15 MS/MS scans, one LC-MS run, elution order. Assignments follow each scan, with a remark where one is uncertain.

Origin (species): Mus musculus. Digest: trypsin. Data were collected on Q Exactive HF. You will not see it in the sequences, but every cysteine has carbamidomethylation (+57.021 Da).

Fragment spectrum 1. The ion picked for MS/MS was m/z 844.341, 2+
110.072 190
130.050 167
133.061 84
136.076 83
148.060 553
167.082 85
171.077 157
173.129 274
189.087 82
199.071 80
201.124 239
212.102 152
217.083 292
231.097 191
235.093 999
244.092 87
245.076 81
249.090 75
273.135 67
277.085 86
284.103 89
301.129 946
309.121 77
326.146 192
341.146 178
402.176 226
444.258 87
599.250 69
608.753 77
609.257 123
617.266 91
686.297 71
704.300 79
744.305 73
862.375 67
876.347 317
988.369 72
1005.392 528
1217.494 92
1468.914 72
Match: YHTSQSGDEM[Oxidation]TSLSE
Certainty: 99%
Modified residues: oxidation on M10 | Molecular formula: C67H102N18O31S | Share of listed intensity explained: 77% | Order not shown by the fragments: Y1-H2, S4-Q5, G7-D8, M10-L13
Fragment matches: y1 = 148.060, y2 = 235.093, b2 = 301.129, b3 = 402.176, b5 = 617.266, b6 = 704.300, b8 = 876.347, b9 = 1005.392, y1-H2O = 130.050, y2-H2O = 217.083, b9-NH3 = 988.369, a2 = 273.135, internal TS-H2O = 171.077, internal SL-CO = 173.129, internal TS = 189.087, internal SL = 201.124, internal DE = 245.076, internal M[Oxidation]T = 249.090, internal EM[Oxidation] = 277.085, internal HTS = 326.146, imm(H) = 110.072, imm(Y) = 136.076

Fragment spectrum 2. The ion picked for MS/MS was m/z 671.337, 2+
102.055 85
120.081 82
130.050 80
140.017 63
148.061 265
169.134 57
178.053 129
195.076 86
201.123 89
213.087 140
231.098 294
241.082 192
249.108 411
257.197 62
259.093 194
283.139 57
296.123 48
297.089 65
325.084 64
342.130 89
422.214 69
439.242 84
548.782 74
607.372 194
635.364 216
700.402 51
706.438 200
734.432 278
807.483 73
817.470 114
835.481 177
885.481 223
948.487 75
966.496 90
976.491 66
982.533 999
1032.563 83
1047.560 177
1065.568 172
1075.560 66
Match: EETPGQRPVVTE
Certainty: 99%
Modified residues: none | Molecular formula: C56H92N16O22 | Share of listed intensity explained: 60% | Order not shown by the fragments: G5-Q6, R7-V10
Fragment matches: y1 = 148.061, y2 = 249.108, y6 = 700.402, y8 = 885.481, y9 = 982.533, b2 = 259.093, y1-H2O = 130.050, y10-H2O = 1065.568, b2-H2O = 241.082, b3-H2O = 342.130, b9-H2O = 976.491, b10-H2O = 1075.560, a1 = 102.055, a2 = 231.098, internal VT = 201.123, internal PGQ = 283.139, internal PGQR = 439.242, internal PGQRPV = 635.364

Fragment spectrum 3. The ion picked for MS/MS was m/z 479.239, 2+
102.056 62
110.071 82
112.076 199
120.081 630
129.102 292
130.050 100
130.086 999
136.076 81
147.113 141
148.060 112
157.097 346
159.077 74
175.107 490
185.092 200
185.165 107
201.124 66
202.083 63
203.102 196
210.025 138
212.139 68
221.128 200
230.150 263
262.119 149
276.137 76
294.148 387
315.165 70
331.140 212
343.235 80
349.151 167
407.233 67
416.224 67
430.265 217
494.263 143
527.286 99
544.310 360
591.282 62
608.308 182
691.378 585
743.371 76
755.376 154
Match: TTFNSIM[Oxidation]K
Certainty: 99%
Modified residues: oxidation on M7 | Molecular formula: C41H68N10O14S | Share of listed intensity explained: 78% | Order not shown by the fragments: none
Fragment matches: y1 = 147.113, y2 = 294.148, y3 = 407.233, y4 = 494.263, y5 = 608.308, y6 = 755.376, b2 = 203.102, y1-H2O = 129.102, y1-NH3 = 130.086, y2-CH4SO = 230.150, y2-H2O = 276.137, y3-CH4SO = 343.235, y4-CH4SO = 430.265, y5-CH4SO = 544.310, y5-NH3 = 591.282, y6-CH4SO = 691.378, b2-H2O = 185.092, a2 = 175.107, internal SI = 201.124, internal NS = 202.083, internal FN = 262.119, internal NSI = 315.165, internal FNS-H2O = 331.140, internal FNS = 349.151, imm(F) = 120.081

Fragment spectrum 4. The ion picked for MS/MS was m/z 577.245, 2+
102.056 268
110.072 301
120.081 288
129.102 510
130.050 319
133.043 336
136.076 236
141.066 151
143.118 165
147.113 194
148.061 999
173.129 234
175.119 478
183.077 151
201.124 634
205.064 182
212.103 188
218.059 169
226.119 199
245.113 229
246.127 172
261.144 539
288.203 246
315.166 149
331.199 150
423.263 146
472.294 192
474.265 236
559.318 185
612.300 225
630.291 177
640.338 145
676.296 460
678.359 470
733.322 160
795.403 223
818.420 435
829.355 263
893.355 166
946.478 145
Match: KM[Oxidation]EDGVGCLE
Certainty: 75%
Fragment matches: y1 = 148.061, y2 = 261.144, b6 = 676.296, b7 = 733.322, b8 = 893.355, y1-H2O = 130.050, b6-CH4SO = 612.300, b8-CH4SO = 829.355, imm(E) = 102.056, imm(C(cam)) = 133.043

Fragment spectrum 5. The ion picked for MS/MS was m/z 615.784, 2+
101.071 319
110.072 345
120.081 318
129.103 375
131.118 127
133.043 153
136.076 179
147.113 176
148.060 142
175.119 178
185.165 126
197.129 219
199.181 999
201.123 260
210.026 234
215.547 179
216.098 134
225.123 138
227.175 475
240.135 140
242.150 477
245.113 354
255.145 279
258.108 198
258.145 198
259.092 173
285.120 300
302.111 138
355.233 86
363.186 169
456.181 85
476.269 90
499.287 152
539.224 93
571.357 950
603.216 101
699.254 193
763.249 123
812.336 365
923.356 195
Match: ILQLCM[Oxidation]GNHE
Certainty: 99%
Modified residues: oxidation on M6 | Molecular formula: C50H83N15O17S2 | Share of listed intensity explained: 39% | Order not shown by the fragments: G7-N8
Fragment matches: y1 = 148.060, y2 = 285.120, y4 = 456.181, y5 = 603.216, y5 2+ = 302.111, y6 = 763.249, b2 = 227.175, b3 = 355.233, y5-CH4SO = 539.224, y6-CH4SO = 699.254, y7-CH4SO = 812.336, a2 = 199.181, imm(Q) = 101.071, imm(H) = 110.072, imm(C(cam)) = 133.043

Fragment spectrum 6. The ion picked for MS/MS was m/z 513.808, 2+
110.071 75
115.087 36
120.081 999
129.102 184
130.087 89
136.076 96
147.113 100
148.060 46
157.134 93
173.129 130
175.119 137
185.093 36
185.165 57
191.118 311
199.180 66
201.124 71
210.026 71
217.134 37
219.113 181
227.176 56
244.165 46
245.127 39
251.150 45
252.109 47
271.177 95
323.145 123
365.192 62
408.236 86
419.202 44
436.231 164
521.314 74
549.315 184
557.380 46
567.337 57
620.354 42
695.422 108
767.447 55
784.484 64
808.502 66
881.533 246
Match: FALANHLIK
Certainty: 55%
Fragment matches: y1 = 147.113, y6 = 695.422, y7 = 808.502, b2 = 219.113, y1-H2O = 129.102, y1-NH3 = 130.087, a2 = 191.118, internal LI-CO = 199.180, internal LI = 227.176, internal HL = 251.150, internal NH = 252.109, internal ANH = 323.145, internal NHL = 365.192, internal LANH = 436.231, imm(H) = 110.071, imm(F) = 120.081

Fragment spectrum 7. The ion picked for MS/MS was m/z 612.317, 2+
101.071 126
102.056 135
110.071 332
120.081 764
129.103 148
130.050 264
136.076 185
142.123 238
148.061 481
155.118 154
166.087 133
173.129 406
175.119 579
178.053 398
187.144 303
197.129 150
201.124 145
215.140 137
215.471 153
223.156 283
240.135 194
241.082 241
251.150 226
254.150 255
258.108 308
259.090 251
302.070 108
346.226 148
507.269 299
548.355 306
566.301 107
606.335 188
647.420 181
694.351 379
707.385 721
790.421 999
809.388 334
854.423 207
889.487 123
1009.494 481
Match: ITSLDQYVER
Certainty: 99%
Modified residues: none | Molecular formula: C53H86N14O19 | Share of listed intensity explained: 25% | Order not shown by the fragments: I1-T2, S3-L4, Y7-E9
Fragment matches: y1 = 175.119, y4 = 566.301, y5 = 694.351, y6 = 809.388, y8 = 1009.494, b2 = 215.140, b2-H2O = 197.129, a2 = 187.144, imm(Q) = 101.071, imm(E) = 102.056, imm(Y) = 136.076

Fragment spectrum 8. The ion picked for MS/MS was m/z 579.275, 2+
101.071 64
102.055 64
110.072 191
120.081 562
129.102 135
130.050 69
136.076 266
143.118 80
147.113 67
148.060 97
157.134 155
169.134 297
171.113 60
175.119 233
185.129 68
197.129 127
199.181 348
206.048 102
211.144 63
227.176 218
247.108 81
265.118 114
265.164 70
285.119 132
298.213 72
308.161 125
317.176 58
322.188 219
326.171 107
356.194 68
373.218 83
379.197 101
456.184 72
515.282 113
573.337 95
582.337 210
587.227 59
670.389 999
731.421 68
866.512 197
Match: ILALCMGNHE
Certainty: 90%
Modified residues: only the fixed ones | Molecular formula: C48H80N14O15S2 | Share of listed intensity explained: 21% | Order not shown by the fragments: L4-C5, G7-N8
Fragment matches: y1 = 148.060, y2 = 285.119, y4 = 456.184, y5 = 587.227, b2 = 227.176, b3 = 298.213, y1-H2O = 130.050, a2 = 199.181, imm(E) = 102.055, imm(H) = 110.072

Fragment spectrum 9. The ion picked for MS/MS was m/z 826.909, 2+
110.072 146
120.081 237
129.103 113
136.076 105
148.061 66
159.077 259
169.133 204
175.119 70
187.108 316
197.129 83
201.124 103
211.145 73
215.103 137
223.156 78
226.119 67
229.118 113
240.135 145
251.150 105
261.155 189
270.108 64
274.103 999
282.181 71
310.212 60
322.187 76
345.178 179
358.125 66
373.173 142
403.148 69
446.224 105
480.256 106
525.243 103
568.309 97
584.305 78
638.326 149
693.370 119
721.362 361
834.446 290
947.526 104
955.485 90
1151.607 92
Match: SADVEPVSASAAHILGE
Certainty: 90%
Modified residues: none | Molecular formula: C70H113N19O27 | Share of listed intensity explained: 36% | Order not shown by the fragments: S1-A2, P6-V7, S8-A12, H13-G16
Fragment matches: y1 = 148.061, y5 = 568.309, y10 = 955.485, y12 = 1151.607, b2 = 159.077, b3 = 274.103, b4 = 373.173, a4 = 345.178, internal AHI = 322.187, imm(H) = 110.072

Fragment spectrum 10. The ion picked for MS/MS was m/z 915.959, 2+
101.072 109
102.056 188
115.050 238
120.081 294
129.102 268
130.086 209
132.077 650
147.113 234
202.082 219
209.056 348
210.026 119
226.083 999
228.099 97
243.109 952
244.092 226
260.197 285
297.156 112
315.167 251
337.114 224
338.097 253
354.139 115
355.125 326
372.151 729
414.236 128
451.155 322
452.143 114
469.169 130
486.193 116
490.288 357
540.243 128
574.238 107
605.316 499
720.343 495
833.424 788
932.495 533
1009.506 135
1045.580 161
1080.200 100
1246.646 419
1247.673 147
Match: NQENVSNLVIDDTELK
Certainty: 99%
Modified residues: none | Molecular formula: C76H127N21O31 | Share of listed intensity explained: 73% | Order not shown by the fragments: N1-Q2, S6-N7, T13-E14
Fragment matches: y1 = 147.113, y2 = 260.197, y4 = 490.288, y5 = 605.316, y6 = 720.343, y7 = 833.424, y8 = 932.495, y9 = 1045.580, y11 = 1246.646, b2 = 243.109, b3 = 372.151, b4 = 486.193, y1-H2O = 129.102, y1-NH3 = 130.086, b2-NH3 = 226.083, b3-H2O = 354.139, b3-NH3 = 355.125, b4-NH3 = 469.169, internal SN = 202.082, internal EN = 244.092, internal SNL-H2O = 297.156, internal SNL = 315.167, internal VSNL = 414.236, imm(Q) = 101.072, imm(E) = 102.056

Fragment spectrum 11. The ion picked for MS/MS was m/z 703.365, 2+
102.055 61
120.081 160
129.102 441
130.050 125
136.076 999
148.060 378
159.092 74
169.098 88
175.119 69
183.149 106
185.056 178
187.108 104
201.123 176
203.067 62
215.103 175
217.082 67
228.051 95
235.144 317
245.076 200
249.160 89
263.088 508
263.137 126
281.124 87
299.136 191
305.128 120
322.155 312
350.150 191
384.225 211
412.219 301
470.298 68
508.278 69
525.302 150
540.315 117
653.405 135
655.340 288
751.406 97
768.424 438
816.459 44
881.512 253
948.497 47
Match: DLKPSNILYVDE
Certainty: 90%
Modified residues: none | Molecular formula: C63H100N14O22 | Share of listed intensity explained: 63% | Order not shown by the fragments: D1-N6, Y9-V10
Fragment matches: y1 = 148.060, y2 = 263.088, b6 = 655.340, b7 = 768.424, b8 = 881.512, y1-H2O = 130.050, y2-H2O = 245.076, a2 = 201.123, internal VD-CO = 187.108, internal VD = 215.103, internal YV-CO = 235.144, internal YV = 263.137, internal PSN-H2O = 281.124, internal PSN = 299.136, internal PSNI = 412.219, internal PSNIL = 525.302, imm(E) = 102.055, imm(Y) = 136.076

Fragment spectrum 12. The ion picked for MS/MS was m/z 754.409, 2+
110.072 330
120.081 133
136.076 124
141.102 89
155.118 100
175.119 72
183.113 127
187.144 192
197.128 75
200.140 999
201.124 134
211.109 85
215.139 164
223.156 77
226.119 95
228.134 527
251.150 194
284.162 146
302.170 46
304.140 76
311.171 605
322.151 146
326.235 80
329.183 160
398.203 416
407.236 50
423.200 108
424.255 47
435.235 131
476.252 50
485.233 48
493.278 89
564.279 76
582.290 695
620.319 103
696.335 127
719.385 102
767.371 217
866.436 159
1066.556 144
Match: NITLSLVANPSHLE
Certainty: 99%
Modified residues: none | Molecular formula: C66H110N18O22 | Share of listed intensity explained: 84% | Order not shown by the fragments: N1-I2, S5-L6, H12-E14
Fragment matches: y3 = 398.203, y4 = 485.233, y5 = 582.290, y6 = 696.335, y7 = 767.371, y8 = 866.436, y10 = 1066.556, b2 = 228.134, b3 = 329.183, y5-H2O = 564.279, b2-NH3 = 211.109, b3-H2O = 311.171, b4-H2O = 424.255, a2 = 200.140, internal LS-H2O = 183.113, internal IT-CO = 187.144, internal IT-H2O = 197.128, internal LS = 201.124, internal IT = 215.139, internal HL-CO = 223.156, internal HL = 251.150, internal TLS-H2O = 284.162, internal TLS = 302.170, internal PSH-H2O = 304.140, internal PSH = 322.151, internal PSHL = 435.235, imm(H) = 110.072

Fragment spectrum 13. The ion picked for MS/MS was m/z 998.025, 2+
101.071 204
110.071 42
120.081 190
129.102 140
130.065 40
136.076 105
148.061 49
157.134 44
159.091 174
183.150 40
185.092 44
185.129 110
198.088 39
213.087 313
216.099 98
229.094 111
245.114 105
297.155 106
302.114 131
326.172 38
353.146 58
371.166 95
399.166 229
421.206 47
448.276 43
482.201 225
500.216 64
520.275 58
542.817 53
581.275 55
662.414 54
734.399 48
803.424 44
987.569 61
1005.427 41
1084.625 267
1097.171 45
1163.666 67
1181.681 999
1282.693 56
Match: VSQPDWTPPPEVTLSLTK
Certainty: 90%
Modified residues: none | Molecular formula: C91H143N21O29 | Share of listed intensity explained: 55% | Order not shown by the fragments: V1-T7, P10-V12, T13-L14, S15-K18
Fragment matches: y4 = 448.276, y6 = 662.414, y9 = 987.569, y10 = 1084.625, y10 2+ = 542.817, y11 = 1181.681, y1-H2O = 129.102, y11-H2O = 1163.666, b3-H2O = 297.155, internal PEV = 326.172, internal PDW = 399.166, internal PPPE = 421.206, internal PDWT = 500.216, internal PPPEV = 520.275, imm(Q) = 101.071, imm(W) = 159.091

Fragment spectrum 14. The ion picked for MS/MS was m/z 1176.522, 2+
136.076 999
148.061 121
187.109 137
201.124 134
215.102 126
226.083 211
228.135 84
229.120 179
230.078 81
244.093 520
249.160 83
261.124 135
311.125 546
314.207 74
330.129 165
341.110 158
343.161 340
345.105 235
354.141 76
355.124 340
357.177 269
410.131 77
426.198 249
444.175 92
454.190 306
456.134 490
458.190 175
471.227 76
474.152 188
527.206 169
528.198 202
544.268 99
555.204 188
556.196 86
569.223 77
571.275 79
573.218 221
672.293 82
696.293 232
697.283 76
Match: ENDDVVSEDLVQQDVQDLYE
Certainty: 90%
Modified residues: none | Molecular formula: C98H150N24O43 | Share of listed intensity explained: 71% | Order not shown by the fragments: E1-N2, S7-L18
Fragment matches: y1 = 148.061, y2 = 311.125, b2 = 244.093, b4 = 474.152, b5 = 573.218, b6 = 672.293, b2-H2O = 226.083, b3-H2O = 341.110, b4-H2O = 456.134, b5-H2O = 555.204, b5-NH3 = 556.196, internal VS = 187.109, internal DL-CO = 201.124, internal DV = 215.102, internal VQ = 228.135, internal DL = 229.120, internal ND = 230.078, internal DDV = 330.129, internal QDV = 343.161, internal NDD = 345.105, internal QDL = 357.177, internal NDDV = 444.175, internal DVQD = 458.190, imm(Y) = 136.076

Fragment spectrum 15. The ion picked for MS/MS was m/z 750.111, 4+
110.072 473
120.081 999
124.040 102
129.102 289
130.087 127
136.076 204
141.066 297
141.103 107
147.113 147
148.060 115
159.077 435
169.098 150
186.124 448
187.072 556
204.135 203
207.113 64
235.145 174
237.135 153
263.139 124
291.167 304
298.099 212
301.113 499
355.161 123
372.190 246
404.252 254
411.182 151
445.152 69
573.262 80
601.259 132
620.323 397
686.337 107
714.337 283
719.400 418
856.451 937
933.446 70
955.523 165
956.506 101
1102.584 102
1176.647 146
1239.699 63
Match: GENVFGVCHIFASFNDTFVHVTDLSGK
Certainty: 90%
Modified residues: only the fixed ones | Molecular formula: C135H197N35O41S | Share of listed intensity explained: 73% | Order not shown by the fragments: G1-E2, V4-T17, T22-D23
Fragment matches: y1 = 147.113, y2 = 204.135, y3 = 291.167, y4 = 404.252, y6 = 620.323, y7 = 719.400, y8 = 856.451, y9 = 955.523, y10 = 1102.584, b2 = 187.072, b3 = 301.113, y1-H2O = 129.102, y1-NH3 = 130.087, y2-H2O = 186.124, a2 = 159.077, internal VH = 237.135, internal CH = 298.099, internal CHI = 411.182, imm(H) = 110.072, imm(F) = 120.081